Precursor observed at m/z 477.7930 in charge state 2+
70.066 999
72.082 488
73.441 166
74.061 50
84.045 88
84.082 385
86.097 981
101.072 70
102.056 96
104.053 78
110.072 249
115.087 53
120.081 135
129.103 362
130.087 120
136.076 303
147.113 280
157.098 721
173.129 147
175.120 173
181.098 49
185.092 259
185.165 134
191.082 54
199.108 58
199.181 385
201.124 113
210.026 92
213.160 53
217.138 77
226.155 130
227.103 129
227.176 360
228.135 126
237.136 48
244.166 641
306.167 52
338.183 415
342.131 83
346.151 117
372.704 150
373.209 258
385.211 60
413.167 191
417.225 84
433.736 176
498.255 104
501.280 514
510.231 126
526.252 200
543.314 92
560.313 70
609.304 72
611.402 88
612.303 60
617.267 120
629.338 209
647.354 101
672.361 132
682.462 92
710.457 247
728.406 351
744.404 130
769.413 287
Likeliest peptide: LLVQPTQR - fairly confident
Modified residues: none; Elemental formula: C42H75N13O12; Precursor error: +5.9 ppm; Intensity explained: 36%; Bonds covered: 4 of 7; Protein match: Enhancer of rudimentary homolog (1700018B24Rik, Q9D9P6); Organism: Mus musculus; Neutral mass: 953.571 Da; Stretches of unproven order: P5-Q7
Annotated peaks:
70.066 999 (immonium P)
72.082 488 (immonium V)
73.441 166 (unassigned)
74.061 50 (immonium T)
84.045 88 (immonium Q-NH3)
84.082 385 (unassigned)
86.097 981 (immonium L/I)
101.072 70 (immonium Q)
102.056 96 (unassigned)
104.053 78 (unassigned)
110.072 249 (unassigned)
115.087 53 (unassigned)
120.081 135 (unassigned)
129.103 362 (unassigned)
130.087 120 (unassigned)
136.076 303 (unassigned)
147.113 280 (unassigned)
157.098 721 (unassigned)
173.129 147 (unassigned)
175.120 173 (y1)
181.098 49 (unassigned)
185.092 259 (unassigned)
185.165 134 (unassigned)
191.082 54 (unassigned)
199.108 58 (unassigned)
199.181 385 (a2)
201.124 113 (unassigned)
210.026 92 (unassigned)
213.160 53 (unassigned)
217.138 77 (unassigned)
226.155 130 (unassigned)
227.103 129 (unassigned)
227.176 360 (b2)
228.135 126 (unassigned)
237.136 48 (unassigned)
244.166 641 (unassigned)
306.167 52 (y5-H2O++)
338.183 415 (unassigned)
342.131 83 (unassigned)
346.151 117 (unassigned)
372.704 150 (unassigned)
373.209 258 (unassigned)
385.211 60 (unassigned)
413.167 191 (unassigned)
417.225 84 (unassigned)
433.736 176 (unassigned)
498.255 104 (unassigned)
501.280 514 (y4)
510.231 126 (unassigned)
526.252 200 (unassigned)
543.314 92 (unassigned)
560.313 70 (unassigned)
609.304 72 (unassigned)
611.402 88 (unassigned)
612.303 60 (unassigned)
617.267 120 (unassigned)
629.338 209 (y5)
647.354 101 (unassigned)
672.361 132 (unassigned)
682.462 92 (unassigned)
710.457 247 (unassigned)
728.406 351 (y6)
744.404 130 (unassigned)
769.413 287 (unassigned)

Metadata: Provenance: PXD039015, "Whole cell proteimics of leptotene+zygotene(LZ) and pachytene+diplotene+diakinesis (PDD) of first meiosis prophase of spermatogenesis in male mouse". This one is from Mus musculus. The peptides result from digestion with trypsin. Instrument used: Q Exactive Plus. Fragmentation used: HCD.